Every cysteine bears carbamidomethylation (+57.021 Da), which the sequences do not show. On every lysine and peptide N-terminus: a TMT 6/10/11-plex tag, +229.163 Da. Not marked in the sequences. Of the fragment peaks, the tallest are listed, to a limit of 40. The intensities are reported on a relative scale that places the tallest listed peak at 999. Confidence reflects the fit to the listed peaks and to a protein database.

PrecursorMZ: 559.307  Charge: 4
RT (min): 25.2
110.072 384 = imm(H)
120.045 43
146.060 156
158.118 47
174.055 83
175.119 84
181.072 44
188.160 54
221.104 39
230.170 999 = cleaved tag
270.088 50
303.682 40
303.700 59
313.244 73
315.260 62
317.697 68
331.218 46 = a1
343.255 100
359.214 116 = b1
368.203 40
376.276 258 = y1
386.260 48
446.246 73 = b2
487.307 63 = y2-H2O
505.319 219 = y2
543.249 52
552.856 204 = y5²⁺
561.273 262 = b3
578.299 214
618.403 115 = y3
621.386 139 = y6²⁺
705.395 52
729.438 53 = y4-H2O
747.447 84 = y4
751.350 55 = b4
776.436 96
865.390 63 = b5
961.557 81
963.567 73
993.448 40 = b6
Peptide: ESDW[Trp->Kynurenin]NQHKELEK [0.90]
Calculated monoisotopic mass: 2233.1947 Da | Bonds covered: 11 of 11 | Residues the ladder does not order: none

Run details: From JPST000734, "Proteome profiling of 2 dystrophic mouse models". Taxonomy: Mus musculus. Conditions of this sample: strain: C57BL/6 background; material: tibialis anterior muscle; health: mixed: healthy and Duchenne muscular dystrophy models; time: 80 weeks of age; multiplexed genotypes: wild type, mdx, mdx52 (3 mice each); fraction: IEF fraction 70. Peptides were produced with trypsin as the protease. For these measurements the instrument was Q Exactive and fragmentation was done by HCD.